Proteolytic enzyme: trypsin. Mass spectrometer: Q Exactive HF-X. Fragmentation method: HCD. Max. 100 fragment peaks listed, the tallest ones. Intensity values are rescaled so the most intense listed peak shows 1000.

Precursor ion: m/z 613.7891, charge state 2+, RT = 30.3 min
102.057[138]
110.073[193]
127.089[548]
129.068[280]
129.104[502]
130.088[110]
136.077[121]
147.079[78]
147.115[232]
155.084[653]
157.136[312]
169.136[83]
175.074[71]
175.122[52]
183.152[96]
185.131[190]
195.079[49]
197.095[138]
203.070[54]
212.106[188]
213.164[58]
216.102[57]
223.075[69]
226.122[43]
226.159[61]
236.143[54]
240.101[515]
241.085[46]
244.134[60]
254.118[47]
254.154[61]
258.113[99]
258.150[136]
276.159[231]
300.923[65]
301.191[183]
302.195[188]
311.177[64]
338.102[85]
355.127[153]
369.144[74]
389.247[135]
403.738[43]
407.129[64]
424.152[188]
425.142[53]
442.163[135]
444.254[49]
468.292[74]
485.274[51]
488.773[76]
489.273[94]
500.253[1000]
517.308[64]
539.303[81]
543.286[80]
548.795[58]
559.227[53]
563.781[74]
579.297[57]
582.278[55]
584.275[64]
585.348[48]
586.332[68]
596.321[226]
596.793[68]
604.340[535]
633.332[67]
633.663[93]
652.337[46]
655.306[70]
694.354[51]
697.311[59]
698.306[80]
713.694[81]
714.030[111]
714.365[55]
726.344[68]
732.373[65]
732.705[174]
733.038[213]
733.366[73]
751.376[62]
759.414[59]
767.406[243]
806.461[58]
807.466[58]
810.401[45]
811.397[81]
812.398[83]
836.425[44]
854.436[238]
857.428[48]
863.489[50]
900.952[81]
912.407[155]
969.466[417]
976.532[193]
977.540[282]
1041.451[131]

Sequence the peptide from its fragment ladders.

Precursor (2+) at m/z 613.7891: neutral mass 1225.564 Da.

y ladder, starting at 19.018 for water plus a proton, read from the C-terminus:
y1 147.115: +128.097 = K
y2 276.159: +129.044 = E
y3 389.247: +113.088 = L/I
y4 517.308: +128.061 = Q
y5 604.340: +87.032 = S
y6 767.406: +163.066 = Y
y7 854.436: +87.030 = S
y8 969.466: +115.030 = D
Final y -> MH+: 257.10 = a gap that may be A + W, or E + Q (this step gives no order)

These steps get as far as [257.10]DSYSQLEK, leaving the gaps open. Each L may be isoleucine.

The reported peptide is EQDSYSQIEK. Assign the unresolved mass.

The gap of 257.10 is EQ, calculated 257.101.
Calculated mass 1225.546 Da; observed 1225.564 Da.

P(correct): 99%
Peak assignments: 102.06 = a1, 129.10 = y1-H2O, 130.09 = y1-NH3, 136.08 = imm. Y, 147.12 = y1, 240.10 = b2-H2O, 241.09 = b2-NH3, 258.11 = b2, 258.15 = y2-H2O, 276.16 = y2, 355.13 = b3-H2O, 389.25 = y3, 442.16 = b4-H2O, 517.31 = y4, 586.33 = y5-H2O, 604.34 = y5, 767.41 = y6, 836.43 = y7-H2O, 854.44 = y7, 969.47 = y8